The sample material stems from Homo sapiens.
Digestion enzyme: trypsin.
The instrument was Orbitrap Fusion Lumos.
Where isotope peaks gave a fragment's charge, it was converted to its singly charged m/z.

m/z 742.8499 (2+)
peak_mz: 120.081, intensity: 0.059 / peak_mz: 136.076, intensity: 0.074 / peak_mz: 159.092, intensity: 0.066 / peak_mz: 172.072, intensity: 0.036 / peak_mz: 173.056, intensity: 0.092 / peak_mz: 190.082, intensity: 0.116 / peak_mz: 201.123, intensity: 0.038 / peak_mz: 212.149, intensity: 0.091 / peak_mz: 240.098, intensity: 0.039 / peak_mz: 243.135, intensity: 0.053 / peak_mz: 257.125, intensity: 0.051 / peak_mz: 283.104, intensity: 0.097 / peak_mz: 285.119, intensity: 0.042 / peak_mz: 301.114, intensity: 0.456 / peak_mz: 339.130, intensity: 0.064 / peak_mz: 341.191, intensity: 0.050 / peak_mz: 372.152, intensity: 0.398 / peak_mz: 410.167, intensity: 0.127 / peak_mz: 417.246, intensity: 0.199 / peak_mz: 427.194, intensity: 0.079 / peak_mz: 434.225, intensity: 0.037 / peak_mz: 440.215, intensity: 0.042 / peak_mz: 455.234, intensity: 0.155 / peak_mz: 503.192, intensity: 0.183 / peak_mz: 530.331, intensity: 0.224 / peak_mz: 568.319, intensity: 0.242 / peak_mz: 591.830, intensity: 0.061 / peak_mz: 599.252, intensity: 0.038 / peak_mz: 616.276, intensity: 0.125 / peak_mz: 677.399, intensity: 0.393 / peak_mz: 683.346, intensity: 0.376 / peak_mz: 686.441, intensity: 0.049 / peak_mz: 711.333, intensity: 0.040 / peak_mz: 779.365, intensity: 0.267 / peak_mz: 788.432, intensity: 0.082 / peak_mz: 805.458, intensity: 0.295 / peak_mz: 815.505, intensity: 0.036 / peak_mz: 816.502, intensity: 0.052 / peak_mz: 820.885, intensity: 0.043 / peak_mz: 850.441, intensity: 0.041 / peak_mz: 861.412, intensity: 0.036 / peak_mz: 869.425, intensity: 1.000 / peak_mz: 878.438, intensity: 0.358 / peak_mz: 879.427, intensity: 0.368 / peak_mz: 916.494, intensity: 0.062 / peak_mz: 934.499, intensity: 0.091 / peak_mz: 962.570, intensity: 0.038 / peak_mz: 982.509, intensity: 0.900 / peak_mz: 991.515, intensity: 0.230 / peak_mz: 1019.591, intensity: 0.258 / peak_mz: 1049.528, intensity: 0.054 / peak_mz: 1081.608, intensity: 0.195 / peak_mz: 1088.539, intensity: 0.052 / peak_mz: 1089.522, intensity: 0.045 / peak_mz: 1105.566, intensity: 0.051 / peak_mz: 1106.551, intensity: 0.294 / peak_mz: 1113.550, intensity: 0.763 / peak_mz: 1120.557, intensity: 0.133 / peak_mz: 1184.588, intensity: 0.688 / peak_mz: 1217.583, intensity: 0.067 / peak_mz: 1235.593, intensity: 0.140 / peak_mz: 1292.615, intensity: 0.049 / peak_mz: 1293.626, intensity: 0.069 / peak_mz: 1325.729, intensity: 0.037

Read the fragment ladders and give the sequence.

The precursor is at m/z 742.8499, its charge is 2+, and its neutral mass is 1483.685 Da.

y series, read from the C-terminus, starting from water plus a proton (19.018):
y 212.149: +193.131 = a gap (residues unknown)
y 341.191: +129.042 = E
y 455.234: +114.043 = N
y 568.319: +113.085 = L/I
y 683.346: +115.027 = D
y 869.425: +186.079 = W
y 982.509: +113.084 = L/I
y 1113.550: +131.041 = M
y 1184.588: +71.038 = A
From the final y ion to the full peptide (MH+): 300.10 = perhaps H + Y, or N + W (order unknown)

The b ladder begins at 1.007 (a proton) and is read from the N-terminus:
b2 173.056: +172.049 = perhaps D + G (order unknown)
b3 301.114: +128.058 = Q
b4 372.152: +71.038 = A
b5 503.192: +131.040 = M
b6 616.276: +113.084 = L/I

So far the sequence reads (172.049 Da)QAMLWDLNE(193.131 Da), with masses in place of the unread parts. Read L as L or I.

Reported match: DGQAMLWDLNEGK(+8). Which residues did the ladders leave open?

The gap of 172.049 is DG, calculated 172.048.
The gap of 193.131 is GK(+8), calculated 193.131.
Its calculated mass is 1483.686 Da, and the precursor gives 1483.685.

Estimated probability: 99%
Fragment ions: 159.092 -> imm W, 173.056 -> b2, 212.149 -> y2, 257.125 -> int. GQA, 283.104 -> b3-H2O, 301.114 -> b3, 341.191 -> y3, 372.152 -> b4, 455.234 -> y4, 503.192 -> b5, 568.319 -> y5, 599.252 -> b6-NH3, 616.276 -> b6, 683.346 -> y6, 869.425 -> y7, 982.509 -> y8, 1113.550 -> y9, 1184.588 -> y10